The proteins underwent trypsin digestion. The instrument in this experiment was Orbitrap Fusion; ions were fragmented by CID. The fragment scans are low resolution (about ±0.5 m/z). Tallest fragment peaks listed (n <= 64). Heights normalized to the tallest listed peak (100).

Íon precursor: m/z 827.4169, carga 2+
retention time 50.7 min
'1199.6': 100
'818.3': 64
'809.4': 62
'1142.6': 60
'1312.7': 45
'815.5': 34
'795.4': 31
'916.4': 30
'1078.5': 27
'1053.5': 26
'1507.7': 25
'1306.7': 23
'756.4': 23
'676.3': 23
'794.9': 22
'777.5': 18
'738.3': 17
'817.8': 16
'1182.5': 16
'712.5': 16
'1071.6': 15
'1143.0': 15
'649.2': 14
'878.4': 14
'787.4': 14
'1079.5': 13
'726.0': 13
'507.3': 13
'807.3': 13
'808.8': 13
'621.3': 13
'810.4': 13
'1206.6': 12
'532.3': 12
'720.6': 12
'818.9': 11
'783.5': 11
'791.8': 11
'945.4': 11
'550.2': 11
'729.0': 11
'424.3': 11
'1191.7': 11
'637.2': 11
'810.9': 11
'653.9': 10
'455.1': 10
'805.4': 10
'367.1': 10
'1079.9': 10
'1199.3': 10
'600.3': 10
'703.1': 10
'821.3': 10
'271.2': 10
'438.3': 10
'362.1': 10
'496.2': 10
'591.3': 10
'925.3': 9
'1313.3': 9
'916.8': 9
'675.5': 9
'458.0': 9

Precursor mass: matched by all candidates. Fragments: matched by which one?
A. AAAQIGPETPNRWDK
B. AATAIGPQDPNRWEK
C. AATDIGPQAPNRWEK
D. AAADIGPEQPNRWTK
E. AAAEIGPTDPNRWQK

The answer is A. Ion types: b and y; matched: 13 for A, 3 for B, 5 for C, 4 for D and 5 for E.

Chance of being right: 0.99
Ion assignments:
815.5,y6+
916.4,y7+
1142.6,y9+
1199.6,y10+
600.3,y10++
1312.7,y11+
756.4,y13++
791.8,y14++
455.1,b5+
738.3,b8+
1206.6,b12+
1507.7,b14+
1182.5,y10-NH3+
438.3,b5-NH3+
821.3,b9-H2O+
591.3,b7-H2O+ or y10-H2O++
818.3,parent-H2O++